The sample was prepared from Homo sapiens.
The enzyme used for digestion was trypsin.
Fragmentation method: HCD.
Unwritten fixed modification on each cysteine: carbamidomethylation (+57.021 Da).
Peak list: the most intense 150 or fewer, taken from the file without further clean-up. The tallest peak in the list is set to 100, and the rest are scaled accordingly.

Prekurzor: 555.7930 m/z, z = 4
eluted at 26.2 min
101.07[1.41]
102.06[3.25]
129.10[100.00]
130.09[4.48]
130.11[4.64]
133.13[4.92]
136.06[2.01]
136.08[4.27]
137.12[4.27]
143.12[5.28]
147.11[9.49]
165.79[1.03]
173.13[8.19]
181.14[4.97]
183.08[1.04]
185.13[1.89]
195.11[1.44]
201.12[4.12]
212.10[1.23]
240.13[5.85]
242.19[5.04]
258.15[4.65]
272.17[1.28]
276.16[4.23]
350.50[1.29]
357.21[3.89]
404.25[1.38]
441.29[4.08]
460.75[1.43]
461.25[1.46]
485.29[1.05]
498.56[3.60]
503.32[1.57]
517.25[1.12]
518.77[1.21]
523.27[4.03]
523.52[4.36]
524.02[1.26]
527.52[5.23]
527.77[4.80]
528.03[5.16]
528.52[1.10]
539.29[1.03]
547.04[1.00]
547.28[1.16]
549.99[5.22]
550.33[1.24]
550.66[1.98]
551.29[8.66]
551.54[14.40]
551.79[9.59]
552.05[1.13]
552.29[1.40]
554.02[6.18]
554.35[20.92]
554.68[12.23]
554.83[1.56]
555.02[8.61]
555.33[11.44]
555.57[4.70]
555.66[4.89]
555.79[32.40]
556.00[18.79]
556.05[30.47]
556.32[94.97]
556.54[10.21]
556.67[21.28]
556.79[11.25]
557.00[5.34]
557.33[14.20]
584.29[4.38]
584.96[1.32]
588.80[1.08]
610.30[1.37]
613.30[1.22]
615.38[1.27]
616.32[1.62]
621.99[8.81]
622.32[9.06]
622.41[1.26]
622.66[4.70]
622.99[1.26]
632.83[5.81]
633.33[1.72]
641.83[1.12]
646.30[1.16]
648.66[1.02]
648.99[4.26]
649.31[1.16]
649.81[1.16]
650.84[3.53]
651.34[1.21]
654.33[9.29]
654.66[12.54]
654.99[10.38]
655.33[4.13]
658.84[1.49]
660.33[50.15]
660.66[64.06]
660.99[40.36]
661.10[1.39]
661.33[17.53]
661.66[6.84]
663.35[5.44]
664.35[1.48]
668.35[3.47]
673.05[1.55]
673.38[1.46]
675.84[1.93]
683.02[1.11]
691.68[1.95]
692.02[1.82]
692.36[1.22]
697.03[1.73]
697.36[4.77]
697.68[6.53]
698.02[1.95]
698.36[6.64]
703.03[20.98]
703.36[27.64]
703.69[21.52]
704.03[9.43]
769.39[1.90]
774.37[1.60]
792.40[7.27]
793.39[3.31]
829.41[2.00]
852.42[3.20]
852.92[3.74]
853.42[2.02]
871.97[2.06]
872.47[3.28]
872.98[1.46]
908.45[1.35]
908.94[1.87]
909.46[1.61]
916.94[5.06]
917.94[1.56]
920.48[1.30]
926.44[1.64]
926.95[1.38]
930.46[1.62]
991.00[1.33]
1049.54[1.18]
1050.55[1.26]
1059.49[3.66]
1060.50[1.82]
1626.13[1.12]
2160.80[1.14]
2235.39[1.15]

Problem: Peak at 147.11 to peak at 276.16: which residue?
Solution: Spacing 129.05 -> glutamate (E), residue mass 129.04.

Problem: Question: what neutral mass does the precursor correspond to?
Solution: In daltons, 2219.143, from (m/z − 1.00728) × 4.

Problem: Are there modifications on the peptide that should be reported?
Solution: No modification to report.

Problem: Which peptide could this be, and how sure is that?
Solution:
#1 LKDLERDSLTEKECVKEK (prob. 0.99)

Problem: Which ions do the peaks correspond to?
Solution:
y1: 147.11
y2: 276.16
y3: 404.25
y4: 503.32
y5: 663.35
y6: 792.40
y7: 920.48
y7++: 460.75
y8: 1049.54
y11++: 675.84
y14+++: 584.29
y15+++: 621.99
y16+++: 660.33
y17+++: 703.03
y17++++: 527.52
b2: 242.19
b3: 357.21
b11++: 650.84
b15++: 908.94
b17+++: 692.02
y1-H2O: 129.10
y1-NH3: 130.09
y2-H2O: 258.15
y6-H2O: 774.37
b11-H2O++: 641.83
precursor-H2O++++: 551.29
precursor-NH3++++: 551.54
precursor++++: 555.79
imm E: 102.06
y1-H2O isotope: 130.11
y7++ isotope: 461.25
y17++++ isotope: 527.77
y17++++ 2nd isotope: 528.03
precursor-NH3++++ isotope: 551.79
precursor++++ isotope: 556.05
y15+++ isotope: 622.32
y15+++ 2nd isotope: 622.66
y15+++ 3rd isotope: 622.99
b11++ isotope: 651.34
y16+++ isotope: 660.66
y16+++ 2nd isotope: 660.99
y16+++ 3rd isotope: 661.33
y5 isotope: 664.35
b17+++ isotope: 692.36
y17+++ isotope: 703.36
y17+++ 2nd isotope: 703.69
y17+++ 3rd isotope: 704.03
y8 isotope: 1050.55